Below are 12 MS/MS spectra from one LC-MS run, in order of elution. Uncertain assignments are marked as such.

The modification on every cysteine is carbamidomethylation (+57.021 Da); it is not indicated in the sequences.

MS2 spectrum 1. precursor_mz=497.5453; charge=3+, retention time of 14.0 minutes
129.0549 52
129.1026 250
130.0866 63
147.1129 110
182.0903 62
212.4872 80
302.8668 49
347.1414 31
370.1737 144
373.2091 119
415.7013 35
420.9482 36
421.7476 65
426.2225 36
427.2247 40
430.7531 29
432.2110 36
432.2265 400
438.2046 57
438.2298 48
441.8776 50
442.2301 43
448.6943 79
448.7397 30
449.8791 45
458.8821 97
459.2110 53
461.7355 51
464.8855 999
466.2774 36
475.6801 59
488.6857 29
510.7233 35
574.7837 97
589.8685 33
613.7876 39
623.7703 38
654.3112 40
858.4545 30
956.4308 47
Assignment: S[+79.9663]PTKEEAKS[+79.9663]PEK
Estimated confidence: 90%
Assigned peaks: 129.10 is y1-H2O | 130.09 is y1-NH3 | 147.11 is y1 | 370.17 is y6(2+) | 373.21 is y3 | 427.22 is b8-H3PO4(2+) | 441.88 is y11(3+) | 442.23 is y4-H3PO4 | 464.89 is p-H3PO4(3+) | 510.72 is b9-H3PO4(2+) | 613.79 is y10(2+) | 623.77 is b11-H3PO4(2+) | 654.31 is b6-H3PO4

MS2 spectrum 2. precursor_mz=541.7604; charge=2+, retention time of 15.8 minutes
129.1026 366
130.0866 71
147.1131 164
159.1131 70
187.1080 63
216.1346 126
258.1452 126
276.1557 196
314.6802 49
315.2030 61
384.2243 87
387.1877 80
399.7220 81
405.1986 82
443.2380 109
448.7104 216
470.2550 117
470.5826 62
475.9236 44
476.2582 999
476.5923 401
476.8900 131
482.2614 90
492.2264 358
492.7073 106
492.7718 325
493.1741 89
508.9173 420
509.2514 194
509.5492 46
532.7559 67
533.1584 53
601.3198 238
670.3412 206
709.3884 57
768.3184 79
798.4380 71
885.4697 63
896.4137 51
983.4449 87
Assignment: KSVEPS[+79.9663]VEK
Estimated confidence: 65%
Close rivals: KSVEPS[+79.9663]EVK (10%); something else (25%)
Assigned peaks (best match): 129.10 is y1-H2O | 130.09 is y1-NH3 | 147.11 is y1 | 216.13 is b2 | 258.15 is y2-H2O | 276.16 is y2 | 315.20 is b3 | 492.77 is p-H3PO4(2+) | 532.76 is p-H2O(2+) | 670.34 is y6-H3PO4 | 709.39 is b7-H3PO4 | 768.32 is y6

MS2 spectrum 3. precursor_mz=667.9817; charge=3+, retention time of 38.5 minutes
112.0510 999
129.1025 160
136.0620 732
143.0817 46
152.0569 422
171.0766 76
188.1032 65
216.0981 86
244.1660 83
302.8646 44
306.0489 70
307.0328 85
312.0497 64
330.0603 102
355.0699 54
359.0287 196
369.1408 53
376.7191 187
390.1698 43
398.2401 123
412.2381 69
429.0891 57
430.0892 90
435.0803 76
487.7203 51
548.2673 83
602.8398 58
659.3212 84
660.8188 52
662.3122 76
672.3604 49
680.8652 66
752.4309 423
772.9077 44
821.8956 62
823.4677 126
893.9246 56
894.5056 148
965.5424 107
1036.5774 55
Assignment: QSSGPSSS[+79.9663]PAAAAAPEKPGPK
Estimated confidence: 80%
Close rivals: QSSGPSS[+79.9663]SPAAAAAPEKPGPK (20%)
Assigned peaks (best match): 129.10 is y1-H2O | 188.10 is a2 | 216.10 is b2 | 244.17 is y2 | 376.72 is y7(2+) | 398.24 is y4 | 412.24 is y8(2+) | 602.84 is y13(2+) | 662.31 is p-NH3(3+) | 680.87 is y15-H3PO4(2+) | 752.43 is y7 | 772.91 is y17-H3PO4(2+) | 821.90 is y17(2+) | 823.47 is y8 | 893.92 is y19(2+) | 894.51 is y9 | 965.54 is y10 | 1036.58 is y11

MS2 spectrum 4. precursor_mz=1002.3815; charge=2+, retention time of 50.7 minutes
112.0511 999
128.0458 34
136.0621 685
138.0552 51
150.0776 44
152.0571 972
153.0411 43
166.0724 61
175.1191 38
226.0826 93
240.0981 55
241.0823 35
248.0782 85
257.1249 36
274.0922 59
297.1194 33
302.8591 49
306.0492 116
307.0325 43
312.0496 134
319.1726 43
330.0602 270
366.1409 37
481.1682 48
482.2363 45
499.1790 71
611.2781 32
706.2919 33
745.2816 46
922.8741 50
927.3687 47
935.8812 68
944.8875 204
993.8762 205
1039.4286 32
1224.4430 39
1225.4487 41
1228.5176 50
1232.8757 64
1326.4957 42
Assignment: QQGSDYTSTS[+79.9663]EEEYGSR
Estimated confidence: 45%
Close rivals: QQGSDYTST[+79.9663]SEEEYGSR (25%); QQGSDYTS[+79.9663]TSEEEYGSR (15%)
Assigned peaks (best match): 175.12 is y1 | 240.10 is b2-NH3 | 257.12 is b2 | 297.12 is b3-NH3 | 319.17 is y3 | 482.24 is y4 | 499.18 is b5-NH3 | 611.28 is y5 | 1039.43 is y9-H3PO4 | 1224.44 is y10 | 1225.45 is y10 13C

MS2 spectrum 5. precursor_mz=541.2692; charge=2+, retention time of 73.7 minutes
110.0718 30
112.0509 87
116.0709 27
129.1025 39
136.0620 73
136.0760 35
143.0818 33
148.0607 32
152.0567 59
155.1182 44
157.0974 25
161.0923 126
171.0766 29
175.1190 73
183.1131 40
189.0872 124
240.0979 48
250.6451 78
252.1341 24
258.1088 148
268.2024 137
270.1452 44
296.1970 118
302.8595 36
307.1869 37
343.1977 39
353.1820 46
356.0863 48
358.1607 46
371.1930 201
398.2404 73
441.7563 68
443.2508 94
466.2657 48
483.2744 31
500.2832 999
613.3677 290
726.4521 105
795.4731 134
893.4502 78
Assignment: TSS[+79.9663]IIPVER
Estimated confidence: 99%
Assigned peaks: 161.09 is a2 | 171.08 is b2-H2O | 175.12 is y1 | 189.09 is b2 | 250.65 is y4(2+) | 258.11 is b3-H3PO4 | 307.19 is y5(2+) | 356.09 is b3 | 371.19 is b4-H3PO4 | 398.24 is y7-H3PO4(2+) | 441.76 is y8-H3PO4(2+) | 500.28 is y4 | 613.37 is y5 | 726.45 is y6 | 795.47 is y7-H3PO4 | 893.45 is y7

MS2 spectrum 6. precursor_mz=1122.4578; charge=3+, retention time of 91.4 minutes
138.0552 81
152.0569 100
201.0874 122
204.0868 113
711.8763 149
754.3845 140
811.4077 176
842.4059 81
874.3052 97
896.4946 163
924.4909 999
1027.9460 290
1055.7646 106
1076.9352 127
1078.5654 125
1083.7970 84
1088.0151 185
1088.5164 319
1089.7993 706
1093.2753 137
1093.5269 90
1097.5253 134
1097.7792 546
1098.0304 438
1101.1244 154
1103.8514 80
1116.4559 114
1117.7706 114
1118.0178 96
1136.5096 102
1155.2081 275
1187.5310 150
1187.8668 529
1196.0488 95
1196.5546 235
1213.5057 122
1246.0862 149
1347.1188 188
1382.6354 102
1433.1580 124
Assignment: AELEEM[+15.9949]EEVHPS[+79.9663]DEEEEDATKAEGFYQK
Estimated confidence: 30%
Close rivals: AELEEM[+15.9949]EEVHPSDEEEEDAT[+79.9663]KAEGFYQK (25%); something else (45%)
Assigned peaks (best match): 201.09 is b2 | 842.41 is y7 | 1027.95 is y18-H3PO4(2+) | 1055.76 is y26(3+) | 1076.94 is y18(2+) | 1089.80 is p-H3PO4(3+) | 1101.12 is p-CH4SO(3+) | 1116.46 is p-H2O(3+) | 1213.51 is b10

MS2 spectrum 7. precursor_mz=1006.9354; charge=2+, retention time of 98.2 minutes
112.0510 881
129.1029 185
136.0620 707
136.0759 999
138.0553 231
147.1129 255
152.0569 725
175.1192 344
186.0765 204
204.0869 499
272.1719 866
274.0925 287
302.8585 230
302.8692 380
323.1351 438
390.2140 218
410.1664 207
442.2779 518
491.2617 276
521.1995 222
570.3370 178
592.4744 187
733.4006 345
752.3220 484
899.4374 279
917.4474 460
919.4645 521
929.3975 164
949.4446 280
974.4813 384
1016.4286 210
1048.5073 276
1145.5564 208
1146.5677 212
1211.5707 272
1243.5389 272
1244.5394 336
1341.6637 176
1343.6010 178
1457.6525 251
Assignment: EPNSENVDISS[+79.9663]GGGVTGWK
Estimated confidence: 60%
Close rivals: EPNSENVDIS[+79.9663]SGGGVTGWK (25%)
Assigned peaks (best match): 129.10 is y1-H2O | 147.11 is y1 | 323.14 is b3-H2O | 390.21 is y3 | 410.17 is b4-H2O | 491.26 is y4 | 752.32 is b7-H2O | 917.45 is y10-H3PO4 | 1145.56 is y12-H3PO4 | 1146.57 is y12-H3PO4 13C | 1243.54 is y12 | 1244.54 is y12 13C

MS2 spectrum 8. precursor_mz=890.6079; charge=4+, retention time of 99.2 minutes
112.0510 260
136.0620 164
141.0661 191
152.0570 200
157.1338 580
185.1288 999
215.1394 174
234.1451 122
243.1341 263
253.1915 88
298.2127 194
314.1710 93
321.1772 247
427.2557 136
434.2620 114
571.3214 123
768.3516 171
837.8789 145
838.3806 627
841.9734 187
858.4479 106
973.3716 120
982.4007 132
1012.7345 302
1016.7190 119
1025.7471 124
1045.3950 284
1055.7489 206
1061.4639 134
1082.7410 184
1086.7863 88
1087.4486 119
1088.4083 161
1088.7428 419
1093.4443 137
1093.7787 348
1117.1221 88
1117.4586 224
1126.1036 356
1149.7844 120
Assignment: IALESEGRPEEQMESDNCS[+79.9663]GGDDDWTHLSSK
Estimated confidence: 40%
Close rivals: IALESEGRPEEQMES[+79.9663]DNCSGGDDDWTHLSSK (35%); IALES[+79.9663]EGRPEEQMESDNCSGGDDDWTHLSSK (10%)
Assigned peaks (best match): 157.13 is a2 | 185.13 is b2 | 234.15 is y2 | 298.21 is b3 | 314.17 is internal ALE | 321.18 is y3 | 427.26 is b4 | 434.26 is y4 | 571.32 is y5 | 858.45 is y7

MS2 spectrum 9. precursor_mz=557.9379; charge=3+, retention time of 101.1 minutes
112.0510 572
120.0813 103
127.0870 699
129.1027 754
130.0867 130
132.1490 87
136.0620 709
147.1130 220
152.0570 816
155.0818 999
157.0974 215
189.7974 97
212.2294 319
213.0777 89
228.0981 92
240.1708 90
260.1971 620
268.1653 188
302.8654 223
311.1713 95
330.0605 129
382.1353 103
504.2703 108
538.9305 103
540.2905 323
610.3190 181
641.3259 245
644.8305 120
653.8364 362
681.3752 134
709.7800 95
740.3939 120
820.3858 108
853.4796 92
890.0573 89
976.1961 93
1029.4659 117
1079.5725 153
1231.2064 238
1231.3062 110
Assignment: GPLSS[+79.9663]APEIVHEDLK
Estimated confidence: 95%
Close rivals: GPLS[+79.9663]SAPEIVHEDLK (5%)
Assigned peaks (best match): 127.09 is a2 | 129.10 is y1-H2O | 130.09 is y1-NH3 | 147.11 is y1 | 155.08 is b2 | 240.17 is a3 | 260.20 is y2 | 268.17 is b3 | 382.14 is internal HED | 504.27 is y4 | 538.93 is y14(3+) | 540.29 is y9(2+) | 610.32 is y11-H3PO4(2+) | 641.33 is y5 | 653.84 is y12-H3PO4(2+) | 740.39 is y6 | 853.48 is y7 | 1079.57 is y9

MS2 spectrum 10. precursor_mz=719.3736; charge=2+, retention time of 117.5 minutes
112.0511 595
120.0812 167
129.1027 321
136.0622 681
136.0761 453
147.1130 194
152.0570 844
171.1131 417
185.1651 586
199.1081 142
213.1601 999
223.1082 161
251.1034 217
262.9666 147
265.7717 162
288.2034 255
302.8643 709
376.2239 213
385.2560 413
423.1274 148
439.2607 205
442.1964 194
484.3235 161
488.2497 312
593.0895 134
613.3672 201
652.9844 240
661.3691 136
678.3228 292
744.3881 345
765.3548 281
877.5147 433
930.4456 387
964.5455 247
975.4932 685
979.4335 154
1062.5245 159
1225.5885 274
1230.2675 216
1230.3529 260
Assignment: VLYSPISPLS[+79.9663]PGK
Estimated confidence: 95%
Assigned peaks: 129.10 is y1-H2O | 136.08 is Y immonium | 147.11 is y1 | 185.17 is a2 | 213.16 is b2 | 223.11 is internal YS-CO | 251.10 is internal YS | 376.22 is b3 | 439.26 is y9-H3PO4(2+) | 488.25 is y9(2+) | 678.32 is y6 | 765.35 is y7 | 877.51 is y9-H3PO4 | 964.55 is y10-H3PO4 | 975.49 is y9 | 1062.52 is y10 | 1225.59 is y11

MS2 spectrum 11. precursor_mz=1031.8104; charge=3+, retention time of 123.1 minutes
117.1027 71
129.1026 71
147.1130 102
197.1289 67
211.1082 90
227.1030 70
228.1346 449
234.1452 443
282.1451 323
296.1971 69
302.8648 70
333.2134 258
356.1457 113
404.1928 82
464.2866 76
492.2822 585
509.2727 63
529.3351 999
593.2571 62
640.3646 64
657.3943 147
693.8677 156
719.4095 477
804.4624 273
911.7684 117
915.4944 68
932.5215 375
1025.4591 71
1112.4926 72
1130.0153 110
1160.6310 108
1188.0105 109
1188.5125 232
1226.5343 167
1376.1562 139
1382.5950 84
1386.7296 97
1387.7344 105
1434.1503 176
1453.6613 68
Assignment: VQPPSPLPSSM[+15.9949]DSNSS[+79.9663]PEEVQFQPVVSK
Estimated confidence: 55%
Close rivals: VQPPSPLPSSM[+15.9949]DSNS[+79.9663]SPEEVQFQPVVSK (15%); VQPPSPLPSSM[+15.9949]DS[+79.9663]NSSPEEVQFQPVVSK (5%); VQPPSPLPSS[+79.9663]M[+15.9949]DSNSSPEEVQFQPVVSK (5%); something else (20%)
Assigned peaks (best match): 129.10 is y1-H2O | 147.11 is y1 | 197.13 is internal PV | 211.11 is b2-NH3 | 227.10 is internal PE | 228.13 is b2 | 234.15 is y2 | 282.15 is internal PPS | 296.20 is internal PVV | 333.21 is y3 | 356.15 is internal PEE | 404.19 is internal QFQ | 492.28 is internal PPSPL | 509.27 is b5 | 529.34 is y5 | 640.36 is y6-NH3 | 657.39 is y6 | 693.87 is y12(2+) | 719.41 is b7 | 804.46 is y7 | 915.49 is y8-NH3 | 932.52 is y8 | 1160.63 is y10 | 1188.01 is y21(2+) | 1188.51 is y21(2+) 13C | 1386.73 is y12 | 1387.73 is y12 13C | 1453.66 is b14

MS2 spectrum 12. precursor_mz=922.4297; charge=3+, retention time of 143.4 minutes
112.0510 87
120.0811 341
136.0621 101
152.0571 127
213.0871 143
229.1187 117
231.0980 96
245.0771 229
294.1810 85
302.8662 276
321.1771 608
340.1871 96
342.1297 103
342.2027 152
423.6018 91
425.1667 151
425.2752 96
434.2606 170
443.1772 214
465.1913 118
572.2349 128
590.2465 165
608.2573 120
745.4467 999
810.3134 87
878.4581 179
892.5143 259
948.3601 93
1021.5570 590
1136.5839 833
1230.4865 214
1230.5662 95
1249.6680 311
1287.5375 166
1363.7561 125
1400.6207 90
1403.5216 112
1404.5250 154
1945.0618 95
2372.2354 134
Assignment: ETETFSDSS[+79.9663]PIEIIDEFPTLISSK
Estimated confidence: 70%
Close rivals: ETETFSDS[+79.9663]SPIEIIDEFPTLISSK (15%)
Assigned peaks (best match): 120.08 is F immonium | 213.09 is b2-H2O | 229.12 is internal ID | 231.10 is b2 | 245.08 is internal DE | 321.18 is y3 | 340.19 is internal PIE | 342.13 is b3-H2O | 342.20 is internal IID | 425.28 is internal PTLI | 434.26 is y4 | 443.18 is b4-H2O | 590.25 is b5-H2O | 608.26 is b5 | 745.45 is y7 | 810.31 is b7 | 892.51 is y8 | 1021.56 is y9 | 1136.58 is y10 | 1249.67 is y11 | 1403.52 is b12 | 1404.53 is b12 13C

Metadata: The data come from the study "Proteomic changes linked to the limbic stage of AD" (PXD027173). The specimen is from Homo sapiens. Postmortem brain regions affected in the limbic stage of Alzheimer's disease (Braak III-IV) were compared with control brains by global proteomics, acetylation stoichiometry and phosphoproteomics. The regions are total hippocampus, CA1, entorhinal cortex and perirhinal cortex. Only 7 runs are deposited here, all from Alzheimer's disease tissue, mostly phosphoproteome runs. Conditions of this sample: material: brain tissue, entorhinal cortex; clinical group: Alzheimer's disease (Braak stage III-IV); extract: Fe(III)-IMAC phosphopeptide enrichment. Digestion of the proteins employed trypsin. Instrument: Q Exactive HF, HCD.